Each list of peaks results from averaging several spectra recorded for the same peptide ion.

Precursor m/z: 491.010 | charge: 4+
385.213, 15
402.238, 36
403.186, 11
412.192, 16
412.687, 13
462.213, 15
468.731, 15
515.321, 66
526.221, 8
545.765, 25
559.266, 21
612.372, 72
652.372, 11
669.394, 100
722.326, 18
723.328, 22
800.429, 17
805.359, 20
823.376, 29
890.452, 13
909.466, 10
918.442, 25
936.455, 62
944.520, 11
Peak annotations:
402.238: y3
515.321: y4
612.372: y5
669.394: y6
800.429: y7
559.266: b5
722.326: b6
823.376: b7
412.192: b7²⁺
936.455: b8
468.731: b8²⁺
545.765: b10²⁺
385.213: y3-NH3
652.372: y6-NH3
805.359: b7-H2O
403.186: b7-H2O²⁺
918.442: b8-H2O
412.687: b7²⁺+i
Best candidate: GLHNHYTLPGAMGPIQVR
Posterior probability: 99%
Chemical formula: C87H137N27O23S
Monoisotopic mass: 1960.0101 Da
Share of listed intensity explained: 88%
Backbone bonds with an ion: 10 of 17
Stretches of unproven order: G1-H5, P9-G10, Q16-R18

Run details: The sample analysed here came from Zea mays. Which fragmentation method? CID.